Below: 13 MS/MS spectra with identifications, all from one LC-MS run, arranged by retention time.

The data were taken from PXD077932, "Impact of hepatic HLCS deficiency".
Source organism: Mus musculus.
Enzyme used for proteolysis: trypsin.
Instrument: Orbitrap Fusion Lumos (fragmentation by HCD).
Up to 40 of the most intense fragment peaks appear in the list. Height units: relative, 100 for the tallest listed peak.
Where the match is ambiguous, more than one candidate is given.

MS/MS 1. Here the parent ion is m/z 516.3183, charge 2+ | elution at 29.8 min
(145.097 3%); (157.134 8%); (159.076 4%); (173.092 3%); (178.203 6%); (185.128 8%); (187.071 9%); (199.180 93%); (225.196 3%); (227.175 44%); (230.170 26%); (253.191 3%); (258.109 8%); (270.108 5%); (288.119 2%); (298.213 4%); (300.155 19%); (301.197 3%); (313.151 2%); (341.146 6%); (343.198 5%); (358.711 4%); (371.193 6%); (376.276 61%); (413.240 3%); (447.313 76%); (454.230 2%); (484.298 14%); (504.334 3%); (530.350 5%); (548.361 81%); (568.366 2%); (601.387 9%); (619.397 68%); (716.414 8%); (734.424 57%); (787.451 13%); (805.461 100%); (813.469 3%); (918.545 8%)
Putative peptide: ILADATAK[TMT6plex]
Assignment confidence: 0.99
Matched peaks:
(145.097 3%) int(AT-CO); (157.134 8%) int(LA-CO); (159.076 4%) int(AD-CO); (173.092 3%) int(AT); (178.203 6%) ?; (185.128 8%) int(LA); (187.071 9%) int(AD); (199.180 93%) a2; (225.196 3%) ?; (227.175 44%) b2; (230.170 26%) intact tag; (253.191 3%) ?; (258.109 8%) int(ADA); (270.108 5%) int(DAT-H2O); (288.119 2%) int(DAT); (298.213 4%) b3; (300.155 19%) int(LAD); (301.197 3%) y4-H2O^2; (313.151 2%) ?; (341.146 6%) ?; (343.198 5%) ?; (358.711 4%) y5-H2O^2; (371.193 6%) int(LADA); (376.276 61%) y1; (413.240 3%) b4; (447.313 76%) y2; (454.230 2%) ?; (484.298 14%) ?; (504.334 3%) ?; (530.350 5%) y3-H2O; (548.361 81%) y3; (568.366 2%) ?; (601.387 9%) y4-H2O; (619.397 68%) y4; (716.414 8%) y5-H2O; (734.424 57%) y5; (787.451 13%) y6-H2O; (805.461 100%) y6; (813.469 3%) ?; (918.545 8%) y7

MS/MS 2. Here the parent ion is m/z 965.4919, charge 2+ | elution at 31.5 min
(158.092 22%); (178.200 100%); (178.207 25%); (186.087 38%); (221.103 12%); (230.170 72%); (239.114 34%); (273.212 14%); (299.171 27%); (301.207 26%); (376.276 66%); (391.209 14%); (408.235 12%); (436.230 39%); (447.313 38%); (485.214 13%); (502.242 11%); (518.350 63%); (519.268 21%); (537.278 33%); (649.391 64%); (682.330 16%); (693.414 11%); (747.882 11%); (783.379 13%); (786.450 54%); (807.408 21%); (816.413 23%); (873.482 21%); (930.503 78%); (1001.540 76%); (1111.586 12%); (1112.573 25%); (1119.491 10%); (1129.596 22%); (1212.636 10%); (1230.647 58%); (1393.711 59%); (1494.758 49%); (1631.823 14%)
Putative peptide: NAIHTYTQAGSHMAAK[TMT6plex]
Assignment confidence: 0.99
Matched peaks:
(158.092 22%) a2; (178.200 100%) ?; (178.207 25%) ?; (186.087 38%) b2; (221.103 12%) int(HT-H2O); (230.170 72%) intact tag; (239.114 34%) int(HT); (273.212 14%) ?; (299.171 27%) b3; (301.207 26%) ?; (376.276 66%) y1; (391.209 14%) ?; (408.235 12%) a4; (436.230 39%) b4; (447.313 38%) y2; (485.214 13%) ?; (502.242 11%) ?; (518.350 63%) y3; (519.268 21%) b5-H2O; (537.278 33%) b5; (649.391 64%) y4; (682.330 16%) b6-H2O; (693.414 11%) ?; (747.882 11%) y12^2; (783.379 13%) b7-H2O; (786.450 54%) y5; (807.408 21%) y13-H2O^2; (816.413 23%) y13^2; (873.482 21%) y6; (930.503 78%) y7; (1001.540 76%) y8; (1111.586 12%) y9-H2O; (1112.573 25%) y9-NH3; (1119.491 10%) ?; (1129.596 22%) y9; (1212.636 10%) y10-H2O; (1230.647 58%) y10; (1393.711 59%) y11; (1494.758 49%) y12; (1631.823 14%) y13

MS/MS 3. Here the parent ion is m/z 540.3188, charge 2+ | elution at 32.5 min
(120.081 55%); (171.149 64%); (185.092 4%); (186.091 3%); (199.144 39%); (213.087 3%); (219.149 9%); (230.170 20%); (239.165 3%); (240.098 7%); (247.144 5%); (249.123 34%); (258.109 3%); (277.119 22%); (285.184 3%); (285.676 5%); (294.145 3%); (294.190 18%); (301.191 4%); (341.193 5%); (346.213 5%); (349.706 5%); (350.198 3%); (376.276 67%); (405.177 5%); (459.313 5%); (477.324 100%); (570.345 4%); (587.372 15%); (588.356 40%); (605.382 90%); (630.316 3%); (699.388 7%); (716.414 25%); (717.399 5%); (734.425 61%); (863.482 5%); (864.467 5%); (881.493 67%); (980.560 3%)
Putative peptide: VVFEQTK[TMT6plex]
Assignment confidence: 0.99
Matched peaks:
(120.081 55%) Imm-F; (171.149 64%) a2; (185.092 4%) ?; (186.091 3%) ?; (199.144 39%) b2; (213.087 3%) ?; (219.149 9%) int(VF-CO); (230.170 20%) intact tag; (239.165 3%) ?; (240.098 7%) int(EQ-H2O); (247.144 5%) int(VF); (249.123 34%) int(FE-CO); (258.109 3%) int(EQ); (277.119 22%) int(FE); (285.184 3%) ?; (285.676 5%) ?; (294.145 3%) ?; (294.190 18%) ?; (301.191 4%) ?; (341.193 5%) ?; (346.213 5%) b3; (349.706 5%) ?; (350.198 3%) ?; (376.276 67%) y1; (405.177 5%) int(FEQ); (459.313 5%) y2-H2O; (477.324 100%) y2; (570.345 4%) ?; (587.372 15%) y3-H2O; (588.356 40%) y3-NH3; (605.382 90%) y3; (630.316 3%) ?; (699.388 7%) ?; (716.414 25%) y4-H2O; (717.399 5%) y4-NH3; (734.425 61%) y4; (863.482 5%) y5-H2O; (864.467 5%) y5-NH3; (881.493 67%) y5; (980.560 3%) y6

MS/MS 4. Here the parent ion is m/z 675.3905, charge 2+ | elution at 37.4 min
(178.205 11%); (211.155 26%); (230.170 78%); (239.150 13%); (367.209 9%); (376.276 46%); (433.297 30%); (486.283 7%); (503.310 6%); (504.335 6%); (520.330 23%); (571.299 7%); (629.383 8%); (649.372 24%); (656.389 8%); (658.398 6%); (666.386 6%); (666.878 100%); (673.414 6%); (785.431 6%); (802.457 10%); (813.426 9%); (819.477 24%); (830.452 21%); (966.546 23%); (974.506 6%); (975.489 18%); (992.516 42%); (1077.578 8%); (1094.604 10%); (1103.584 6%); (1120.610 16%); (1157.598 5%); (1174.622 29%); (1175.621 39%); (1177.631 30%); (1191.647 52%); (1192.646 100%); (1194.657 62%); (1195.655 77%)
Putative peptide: RVQFGIESGK[TMT6plex]
Assignment confidence: 0.99
Matched peaks:
(178.205 11%) ?; (211.155 26%) ?; (230.170 78%) intact tag; (239.150 13%) b2-NH3; (367.209 9%) b3-NH3; (376.276 46%) y1; (433.297 30%) y2; (486.283 7%) ?; (503.310 6%) ?; (504.335 6%) ?; (520.330 23%) y3; (571.299 7%) b5-NH3; (629.383 8%) ?; (649.372 24%) y4; (656.389 8%) ?; (658.398 6%) ?; (666.386 6%) prec-H2O^2; (666.878 100%) prec-NH3^2; (673.414 6%) ?; (785.431 6%) ?; (802.457 10%) y6-NH3; (813.426 9%) b7-NH3; (819.477 24%) y6; (830.452 21%) b7; (966.546 23%) y7; (974.506 6%) b9; (975.489 18%) ?; (992.516 42%) ?; (1077.578 8%) y8-NH3; (1094.604 10%) y8; (1103.584 6%) ?; (1120.610 16%) ?; (1157.598 5%) ?; (1174.622 29%) ?; (1175.621 39%) ?; (1177.631 30%) ?; (1191.647 52%) ?; (1192.646 100%) ?; (1194.657 62%) ?; (1195.655 77%) ?

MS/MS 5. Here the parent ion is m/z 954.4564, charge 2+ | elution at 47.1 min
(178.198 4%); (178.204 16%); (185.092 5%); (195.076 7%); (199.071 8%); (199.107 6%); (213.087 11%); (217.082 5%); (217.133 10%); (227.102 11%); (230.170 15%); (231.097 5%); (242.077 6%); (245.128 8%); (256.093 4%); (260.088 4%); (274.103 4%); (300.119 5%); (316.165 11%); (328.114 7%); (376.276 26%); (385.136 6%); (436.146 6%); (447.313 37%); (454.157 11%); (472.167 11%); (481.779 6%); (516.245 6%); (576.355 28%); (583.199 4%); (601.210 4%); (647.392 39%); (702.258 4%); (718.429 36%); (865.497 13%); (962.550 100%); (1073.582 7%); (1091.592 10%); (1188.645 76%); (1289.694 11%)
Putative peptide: ETDGSETPEPFAAEAK[TMT6plex]
Assignment confidence: 0.99
Matched peaks:
(178.198 4%) ?; (178.204 16%) ?; (185.092 5%) ?; (195.076 7%) ?; (199.071 8%) int(TD-H2O); (199.107 6%) int(TP); (213.087 11%) b2-H2O; (217.082 5%) int(TD); (217.133 10%) int(PF-CO); (227.102 11%) int(PE); (230.170 15%) intact tag; (231.097 5%) b2; (242.077 6%) int(DGS-H2O); (245.128 8%) int(PF); (256.093 4%) int(TDG-H2O); (260.088 4%) int(DGS); (274.103 4%) int(TDG); (300.119 5%) ?; (316.165 11%) int(PFA); (328.114 7%) b3-H2O; (376.276 26%) y1; (385.136 6%) b4-H2O; (436.146 6%) ?; (447.313 37%) y2; (454.157 11%) ?; (472.167 11%) b5-H2O; (481.779 6%) ?; (516.245 6%) int(PFAAE); (576.355 28%) y3; (583.199 4%) ?; (601.210 4%) b6-H2O; (647.392 39%) y4; (702.258 4%) b7-H2O; (718.429 36%) y5; (865.497 13%) y6; (962.550 100%) y7; (1073.582 7%) y8-H2O; (1091.592 10%) y8; (1188.645 76%) y9; (1289.694 11%) y10

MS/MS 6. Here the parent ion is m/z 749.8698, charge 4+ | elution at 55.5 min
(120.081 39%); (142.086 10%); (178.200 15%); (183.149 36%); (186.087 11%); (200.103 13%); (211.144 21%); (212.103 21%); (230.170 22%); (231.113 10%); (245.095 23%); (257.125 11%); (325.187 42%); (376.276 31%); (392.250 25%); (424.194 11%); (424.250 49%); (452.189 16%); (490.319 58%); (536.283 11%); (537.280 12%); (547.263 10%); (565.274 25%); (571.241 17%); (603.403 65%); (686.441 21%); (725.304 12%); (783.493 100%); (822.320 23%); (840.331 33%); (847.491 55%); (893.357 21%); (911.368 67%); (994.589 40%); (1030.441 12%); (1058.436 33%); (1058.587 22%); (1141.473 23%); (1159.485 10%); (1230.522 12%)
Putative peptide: EANHLC[Carbamidomethyl]DAFTAQAGQPINPNPM[Oxidation]LNK[TMT6plex]
Assignment confidence: 0.95
Matched peaks:
(120.081 39%) Imm-F; (142.086 10%) ?; (178.200 15%) ?; (183.149 36%) int(PI-CO); (186.087 11%) int(AN); (200.103 13%) int(AQ); (211.144 21%) int(PI); (212.103 21%) int(NP); (230.170 22%) intact tag; (231.113 10%) ?; (245.095 23%) int(PM[Oxidation]); (257.125 11%) int(QAG); (325.187 42%) int(PIN); (376.276 31%) y1; (392.250 25%) y5-CH4SO^2; (424.194 11%) a4; (424.250 49%) y5^2; (452.189 16%) b4; (490.319 58%) y2; (536.283 11%) int(PINPN); (537.280 12%) a5; (547.263 10%) b5-H2O; (565.274 25%) b5; (571.241 17%) b10-H2O^2; (603.403 65%) y3; (686.441 21%) y4-CH4SO; (725.304 12%) b6; (783.493 100%) y5-CH4SO; (822.320 23%) b7-H2O; (840.331 33%) b7; (847.491 55%) y5; (893.357 21%) b8-H2O; (911.368 67%) b8; (994.589 40%) y7-CH4SO; (1030.441 12%) a9; (1058.436 33%) b9; (1058.587 22%) y7; (1141.473 23%) b10-H2O; (1159.485 10%) b10; (1230.522 12%) b11

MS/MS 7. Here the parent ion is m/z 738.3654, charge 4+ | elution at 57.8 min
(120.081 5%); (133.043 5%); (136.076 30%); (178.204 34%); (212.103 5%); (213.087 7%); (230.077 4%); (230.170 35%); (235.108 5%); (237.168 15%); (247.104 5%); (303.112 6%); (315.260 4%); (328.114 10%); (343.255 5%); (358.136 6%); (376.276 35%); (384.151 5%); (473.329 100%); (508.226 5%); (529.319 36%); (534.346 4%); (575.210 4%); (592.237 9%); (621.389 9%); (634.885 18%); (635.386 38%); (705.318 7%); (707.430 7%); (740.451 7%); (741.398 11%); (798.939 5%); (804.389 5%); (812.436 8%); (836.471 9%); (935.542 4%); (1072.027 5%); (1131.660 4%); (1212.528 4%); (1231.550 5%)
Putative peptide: DGGQYALVAAC[Carbamidomethyl]AAGGQGHAM[Oxidation]IVEAYPK[TMT6plex]
Assignment confidence: 0.85
Matched peaks:
(120.081 5%) ?; (133.043 5%) Imm-C(cam); (136.076 30%) Imm-Y; (178.204 34%) ?; (212.103 5%) ?; (213.087 7%) ?; (230.077 4%) b3; (230.170 35%) intact tag; (235.108 5%) int(YA); (237.168 15%) y2^2; (247.104 5%) ?; (303.112 6%) int(AAC[Carbamidomethyl]); (315.260 4%) ?; (328.114 10%) ?; (343.255 5%) ?; (358.136 6%) b4; (376.276 35%) y1; (384.151 5%) ?; (473.329 100%) y2; (508.226 5%) ?; (529.319 36%) ?; (534.346 4%) ?; (575.210 4%) b6-NH3; (592.237 9%) b6; (621.389 9%) ?; (634.885 18%) ?; (635.386 38%) ?; (705.318 7%) b7; (707.430 7%) y4; (740.451 7%) ?; (741.398 11%) ?; (798.939 5%) ?; (804.389 5%) b8; (812.436 8%) ?; (836.471 9%) y5; (935.542 4%) y6; (1072.027 5%) ?; (1131.660 4%) y8-CH4SO; (1212.528 4%) ?; (1231.550 5%) b13-NH3

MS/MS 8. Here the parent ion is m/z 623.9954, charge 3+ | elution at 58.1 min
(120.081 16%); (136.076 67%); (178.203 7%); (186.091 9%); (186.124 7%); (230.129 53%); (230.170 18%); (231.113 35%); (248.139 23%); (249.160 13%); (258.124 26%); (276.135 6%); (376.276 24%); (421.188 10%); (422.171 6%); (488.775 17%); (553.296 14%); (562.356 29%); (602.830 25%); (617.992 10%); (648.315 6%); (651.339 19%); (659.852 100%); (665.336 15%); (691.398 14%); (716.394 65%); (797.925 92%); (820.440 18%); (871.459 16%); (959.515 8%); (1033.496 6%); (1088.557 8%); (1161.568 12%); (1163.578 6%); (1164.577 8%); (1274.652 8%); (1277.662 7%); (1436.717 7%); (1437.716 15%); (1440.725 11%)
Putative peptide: QFYINVEREEWK[TMT6plex]
Assignment confidence: 0.99
Matched peaks:
(120.081 16%) Imm-F; (136.076 67%) Imm-Y; (178.203 7%) ?; (186.091 9%) ?; (186.124 7%) ?; (230.129 53%) ?; (230.170 18%) intact tag; (231.113 35%) ?; (248.139 23%) a2; (249.160 13%) ?; (258.124 26%) b2-H2O; (276.135 6%) b2; (376.276 24%) y1; (421.188 10%) b3-H2O; (422.171 6%) b3-NH3; (488.775 17%) y5^2; (553.296 14%) y6^2; (562.356 29%) y2; (602.830 25%) y7^2; (617.992 10%) prec-H2O^3; (648.315 6%) b5-H2O; (651.339 19%) y8-NH3^2; (659.852 100%) y8^2; (665.336 15%) ?; (691.398 14%) y3; (716.394 65%) y9^2; (797.925 92%) y10^2; (820.440 18%) y4; (871.459 16%) y11^2; (959.515 8%) y5-NH3; (1033.496 6%) ?; (1088.557 8%) y6-NH3; (1161.568 12%) b9-H2O; (1163.578 6%) ?; (1164.577 8%) ?; (1274.652 8%) ?; (1277.662 7%) ?; (1436.717 7%) ?; (1437.716 15%) ?; (1440.725 11%) ?

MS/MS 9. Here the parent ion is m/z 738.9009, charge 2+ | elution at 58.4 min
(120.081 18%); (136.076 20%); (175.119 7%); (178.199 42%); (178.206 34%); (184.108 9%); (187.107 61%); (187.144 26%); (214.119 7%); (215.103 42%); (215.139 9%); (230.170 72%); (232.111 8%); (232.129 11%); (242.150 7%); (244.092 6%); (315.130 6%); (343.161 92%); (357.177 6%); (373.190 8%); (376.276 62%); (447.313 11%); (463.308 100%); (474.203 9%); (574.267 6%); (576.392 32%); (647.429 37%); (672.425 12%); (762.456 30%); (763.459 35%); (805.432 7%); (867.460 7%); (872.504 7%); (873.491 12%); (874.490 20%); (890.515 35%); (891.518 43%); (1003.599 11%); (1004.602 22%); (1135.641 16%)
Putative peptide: DVQMLQDAISK[TMT6plex]
Assignment confidence: 0.99
Matched peaks:
(120.081 18%) ?; (136.076 20%) ?; (175.119 7%) ?; (178.199 42%) ?; (178.206 34%) ?; (184.108 9%) ?; (187.107 61%) a2; (187.144 26%) ?; (214.119 7%) ?; (215.103 42%) b2; (215.139 9%) ?; (230.170 72%) intact tag; (232.111 8%) ?; (232.129 11%) ?; (242.150 7%) int(LQ); (244.092 6%) int(QD); (315.130 6%) int(QDA); (343.161 92%) b3; (357.177 6%) int(LQD); (373.190 8%) int(QML); (376.276 62%) y1; (447.313 11%) ?; (463.308 100%) y2; (474.203 9%) b4; (574.267 6%) ?; (576.392 32%) y3; (647.429 37%) y4; (672.425 12%) ?; (762.456 30%) y5; (763.459 35%) ?; (805.432 7%) ?; (867.460 7%) ?; (872.504 7%) y6-H2O; (873.491 12%) y6-NH3; (874.490 20%) ?; (890.515 35%) y6; (891.518 43%) ?; (1003.599 11%) y7; (1004.602 22%) ?; (1135.641 16%) ?

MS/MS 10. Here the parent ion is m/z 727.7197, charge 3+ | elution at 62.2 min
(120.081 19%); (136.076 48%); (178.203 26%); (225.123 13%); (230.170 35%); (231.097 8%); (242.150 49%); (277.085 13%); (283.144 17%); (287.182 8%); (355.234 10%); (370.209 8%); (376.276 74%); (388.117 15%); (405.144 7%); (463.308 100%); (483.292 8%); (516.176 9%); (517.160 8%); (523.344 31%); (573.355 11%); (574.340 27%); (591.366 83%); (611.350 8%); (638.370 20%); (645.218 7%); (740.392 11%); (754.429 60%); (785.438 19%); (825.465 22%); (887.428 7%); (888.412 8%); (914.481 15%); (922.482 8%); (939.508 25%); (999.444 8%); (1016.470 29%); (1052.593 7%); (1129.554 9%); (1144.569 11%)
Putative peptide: LQLQQEM[Oxidation]ELLNAYQSK[TMT6plex]
Assignment confidence: 0.99
Matched peaks:
(120.081 19%) ?; (136.076 48%) Imm-Y; (178.203 26%) ?; (225.123 13%) b2-NH3; (230.170 35%) intact tag; (231.097 8%) ?; (242.150 49%) b2; (277.085 13%) int(EM[Oxidation]); (283.144 17%) ?; (287.182 8%) y3-H2O^2; (355.234 10%) b3; (370.209 8%) int(QLQ); (376.276 74%) y1; (388.117 15%) ?; (405.144 7%) int(QEM[Oxidation]); (463.308 100%) y2; (483.292 8%) b4; (516.176 9%) ?; (517.160 8%) ?; (523.344 31%) ?; (573.355 11%) y3-H2O; (574.340 27%) y3-NH3; (591.366 83%) y3; (611.350 8%) b5; (638.370 20%) ?; (645.218 7%) ?; (740.392 11%) b6; (754.429 60%) y4; (785.438 19%) ?; (825.465 22%) y5; (887.428 7%) b7; (888.412 8%) ?; (914.481 15%) ?; (922.482 8%) y6-NH3; (939.508 25%) y6; (999.444 8%) b8-NH3; (1016.470 29%) b8; (1052.593 7%) y7; (1129.554 9%) b9; (1144.569 11%) ?

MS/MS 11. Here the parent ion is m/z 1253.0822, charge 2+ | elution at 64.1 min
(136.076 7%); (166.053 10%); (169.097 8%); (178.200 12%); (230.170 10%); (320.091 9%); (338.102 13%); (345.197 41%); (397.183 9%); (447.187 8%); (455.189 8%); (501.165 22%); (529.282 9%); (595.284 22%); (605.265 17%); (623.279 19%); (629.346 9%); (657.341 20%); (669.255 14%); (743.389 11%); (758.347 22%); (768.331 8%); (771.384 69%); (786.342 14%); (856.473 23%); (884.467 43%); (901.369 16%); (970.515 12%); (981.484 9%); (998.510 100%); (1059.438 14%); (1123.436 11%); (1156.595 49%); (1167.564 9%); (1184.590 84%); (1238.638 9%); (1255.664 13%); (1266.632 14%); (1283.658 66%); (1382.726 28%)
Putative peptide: [TMT6plex]-DPSQNINWVVPEGGGGPAYN[Deamidated]GM[Oxidation]
Assignment confidence: 0.95
Matched peaks:
(136.076 7%) Imm-Y; (166.053 10%) y1; (169.097 8%) int(PA); (178.200 12%) ?; (230.170 10%) intact tag; (320.091 9%) y3-H2O; (338.102 13%) y3; (345.197 41%) b1; (397.183 9%) ?; (447.187 8%) int(PAYN[Deamidated]); (455.189 8%) int(PEGGGG); (501.165 22%) y4; (529.282 9%) b3; (595.284 22%) ?; (605.265 17%) ?; (623.279 19%) ?; (629.346 9%) a4; (657.341 20%) b4; (669.255 14%) y6; (743.389 11%) a5; (758.347 22%) ?; (768.331 8%) ?; (771.384 69%) b5; (786.342 14%) ?; (856.473 23%) a6; (884.467 43%) b6; (901.369 16%) ?; (970.515 12%) a7; (981.484 9%) b7-NH3; (998.510 100%) b7; (1059.438 14%) y12-CH4SO; (1123.436 11%) y12; (1156.595 49%) a8; (1167.564 9%) b8-NH3; (1184.590 84%) b8; (1238.638 9%) ?; (1255.664 13%) a9; (1266.632 14%) b9-NH3; (1283.658 66%) b9; (1382.726 28%) b10

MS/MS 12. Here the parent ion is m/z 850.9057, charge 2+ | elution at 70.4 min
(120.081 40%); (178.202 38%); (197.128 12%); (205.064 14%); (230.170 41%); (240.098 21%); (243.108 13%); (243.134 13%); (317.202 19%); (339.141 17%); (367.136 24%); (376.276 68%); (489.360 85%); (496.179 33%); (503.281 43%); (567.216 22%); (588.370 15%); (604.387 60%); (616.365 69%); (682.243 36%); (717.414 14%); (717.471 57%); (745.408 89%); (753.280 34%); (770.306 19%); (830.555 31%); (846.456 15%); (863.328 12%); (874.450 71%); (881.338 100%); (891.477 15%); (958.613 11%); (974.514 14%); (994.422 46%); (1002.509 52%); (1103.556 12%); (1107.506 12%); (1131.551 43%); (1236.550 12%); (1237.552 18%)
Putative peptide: [TMT6plex]-SWIEEQEM[Oxidation]GSFL
Assignment confidence: 0.99
Matched peaks:
(120.081 40%) Imm-F; (178.202 38%) ?; (197.128 12%) ?; (205.064 14%) ?; (230.170 41%) intact tag; (240.098 21%) ?; (243.108 13%) ?; (243.134 13%) ?; (317.202 19%) b1; (339.141 17%) ?; (367.136 24%) ?; (376.276 68%) ?; (489.360 85%) ?; (496.179 33%) ?; (503.281 43%) b2; (567.216 22%) ?; (588.370 15%) a3; (604.387 60%) ?; (616.365 69%) b3; (682.243 36%) ?; (717.414 14%) a4; (717.471 57%) ?; (745.408 89%) b4; (753.280 34%) ?; (770.306 19%) ?; (830.555 31%) ?; (846.456 15%) a5; (863.328 12%) ?; (874.450 71%) b5; (881.338 100%) ?; (891.477 15%) ?; (958.613 11%) ?; (974.514 14%) a6; (994.422 46%) ?; (1002.509 52%) b6; (1103.556 12%) a7; (1107.506 12%) ?; (1131.551 43%) b7; (1236.550 12%) ?; (1237.552 18%) ?

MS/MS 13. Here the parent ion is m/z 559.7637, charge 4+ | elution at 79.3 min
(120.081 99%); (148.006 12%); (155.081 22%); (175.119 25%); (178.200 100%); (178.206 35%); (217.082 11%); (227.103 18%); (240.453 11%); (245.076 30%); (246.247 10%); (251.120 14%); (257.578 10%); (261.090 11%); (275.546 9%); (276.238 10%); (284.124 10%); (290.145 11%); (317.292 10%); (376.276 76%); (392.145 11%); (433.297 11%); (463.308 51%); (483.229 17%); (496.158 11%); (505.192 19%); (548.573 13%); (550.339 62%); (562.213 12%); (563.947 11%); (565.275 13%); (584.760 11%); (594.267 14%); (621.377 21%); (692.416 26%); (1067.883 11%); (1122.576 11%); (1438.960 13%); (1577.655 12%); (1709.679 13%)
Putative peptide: GPEYDAFLDEFMEAASSK[TMT6plex]
Assignment confidence: 0.90
Matched peaks:
(120.081 99%) Imm-F; (148.006 12%) ?; (155.081 22%) b2; (175.119 25%) ?; (178.200 100%) ?; (178.206 35%) ?; (217.082 11%) int(DE-CO); (227.103 18%) int(PE); (240.453 11%) ?; (245.076 30%) int(DE); (246.247 10%) ?; (251.120 14%) ?; (257.578 10%) ?; (261.090 11%) int(ME); (275.546 9%) ?; (276.238 10%) ?; (284.124 10%) b3; (290.145 11%) ?; (317.292 10%) ?; (376.276 76%) y1; (392.145 11%) int(DEF); (433.297 11%) ?; (463.308 51%) y2; (483.229 17%) ?; (496.158 11%) ?; (505.192 19%) int(PEYD); (548.573 13%) ?; (550.339 62%) y3; (562.213 12%) b5; (563.947 11%) ?; (565.275 13%) ?; (584.760 11%) ?; (594.267 14%) ?; (621.377 21%) y4; (692.416 26%) y5; (1067.883 11%) ?; (1122.576 11%) ?; (1438.960 13%) ?; (1577.655 12%) ?; (1709.679 13%) ?